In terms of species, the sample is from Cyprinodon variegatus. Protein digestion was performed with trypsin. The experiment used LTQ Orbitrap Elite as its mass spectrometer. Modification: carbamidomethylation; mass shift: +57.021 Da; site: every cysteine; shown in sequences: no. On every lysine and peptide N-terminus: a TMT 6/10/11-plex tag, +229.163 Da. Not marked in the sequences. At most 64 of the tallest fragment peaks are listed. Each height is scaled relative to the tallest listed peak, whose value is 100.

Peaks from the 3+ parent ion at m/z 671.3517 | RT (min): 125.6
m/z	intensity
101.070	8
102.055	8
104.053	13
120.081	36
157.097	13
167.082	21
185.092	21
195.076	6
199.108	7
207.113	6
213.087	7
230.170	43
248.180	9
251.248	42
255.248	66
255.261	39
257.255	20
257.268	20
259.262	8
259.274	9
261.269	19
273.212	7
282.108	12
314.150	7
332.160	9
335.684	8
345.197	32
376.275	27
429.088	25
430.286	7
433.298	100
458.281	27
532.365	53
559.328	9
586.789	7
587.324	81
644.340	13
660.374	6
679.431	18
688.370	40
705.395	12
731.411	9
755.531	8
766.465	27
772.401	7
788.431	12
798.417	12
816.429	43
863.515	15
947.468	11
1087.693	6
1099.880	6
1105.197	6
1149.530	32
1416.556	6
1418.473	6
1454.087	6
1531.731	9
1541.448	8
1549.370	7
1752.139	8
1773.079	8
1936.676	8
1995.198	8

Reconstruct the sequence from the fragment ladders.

Given a precursor m/z of 671.3517 and a charge of 3+, the neutral mass equals 2011.033 Da.

Stepping through the y ions from the C-terminus, beginning from water plus a proton (19.018):
y1 376.275: +357.257 = K(+229.16)
y2 433.298: +57.023 = G
y3 532.365: +99.067 = V
y4 679.431: +147.066 = F
y5 766.465: +87.034 = S
y6 863.515: +97.050 = P
Subtracting the last y ion from MH+: 1148.53 = a gap of unknown composition

b ladder from the N-terminus, baseline proton = 1.007:
b1 345.197: +344.190 = D with the terminal +229.16
b2 458.281: +113.084 = L/I
b3 587.324: +129.043 = E
b4 688.370: +101.046 = T
b5 816.429: +128.059 = Q
b6 947.468: +131.039 = M
b8 1149.530: +202.062 = possibly A + M, or D + S (order not shown)

So far the sequence reads DLETQM[202.062]PSFVGK, with masses in place of the unread parts. Read L as L or I.

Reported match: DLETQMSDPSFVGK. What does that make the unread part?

- SD: calculated 202.059, observed 202.062
Calculated mass 2011.034 Da; observed 2011.033 Da.

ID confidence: very high
Peak assignments: imm Q 101.070; imm E 102.055; imm M 104.053; imm F 120.081; int VG 157.097; int PS-H2O 167.082; int PS 185.092; int DP 213.087; whole tag 230.170; int PSF-H2O 314.150; int PSF 332.160; b1 345.197; y1 376.275; a2 430.286; y2 433.298; b2 458.281; y3 532.365; a3 559.328; b3 587.324; a4 660.374; y4 679.431; b4 688.370; y5 766.465; a5 788.431; b5-H2O 798.417; b5 816.429; y6 863.515; b6 947.468; b8 1149.530